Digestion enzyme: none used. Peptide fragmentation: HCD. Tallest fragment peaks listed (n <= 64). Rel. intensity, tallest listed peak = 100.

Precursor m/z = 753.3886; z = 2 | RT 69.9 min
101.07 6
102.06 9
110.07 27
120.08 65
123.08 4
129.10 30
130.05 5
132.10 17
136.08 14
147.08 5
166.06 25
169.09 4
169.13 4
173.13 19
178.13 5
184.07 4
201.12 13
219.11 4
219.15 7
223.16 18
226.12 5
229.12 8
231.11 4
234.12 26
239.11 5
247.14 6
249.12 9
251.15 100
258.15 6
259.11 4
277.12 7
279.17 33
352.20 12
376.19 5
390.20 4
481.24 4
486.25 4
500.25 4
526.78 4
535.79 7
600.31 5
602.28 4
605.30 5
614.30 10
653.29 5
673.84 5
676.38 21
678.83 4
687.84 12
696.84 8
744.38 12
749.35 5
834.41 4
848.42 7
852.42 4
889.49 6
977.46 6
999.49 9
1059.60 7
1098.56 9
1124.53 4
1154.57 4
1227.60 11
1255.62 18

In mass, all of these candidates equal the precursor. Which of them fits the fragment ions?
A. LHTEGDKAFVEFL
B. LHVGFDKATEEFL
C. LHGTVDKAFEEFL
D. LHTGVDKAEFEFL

LHTEGDKAFVEFL, choice A. Looking at matched b and y ions, we get 16 for A, 9 for B, 9 for C and 11 for D.

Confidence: almost certain
Ions assigned: {"102.06": "E immonium", "110.07": "H immonium", "120.08": "F immonium", "132.10": "y_1", "201.12": "internal-VE-CO", "219.11": "internal-AF", "219.15": "internal-FV-CO", "223.16": "a_2", "229.12": "internal-VE", "239.11": "internal-HT", "247.14": "internal-FV", "249.12": "internal-EF-CO", "251.15": "b_2", "259.11": "internal-EF-H2O", "277.12": "internal-EF", "279.17": "y_2", "352.20": "b_3", "376.19": "internal-FVE", "390.20": "y_3-H2O", "481.24": "b_4", "500.25": "b_9++", "605.30": "b_11-H2O++", "614.30": "b_11++", "653.29": "b_6", "678.83": "b_12-H2O++", "687.84": "b_12++", "696.84": "y_12++", "744.38": "precursor-H2O++", "834.41": "b_8-H2O", "852.42": "b_8", "999.49": "b_9", "1098.56": "b_10", "1154.57": "y_10", "1227.60": "b_11", "1255.62": "y_11"}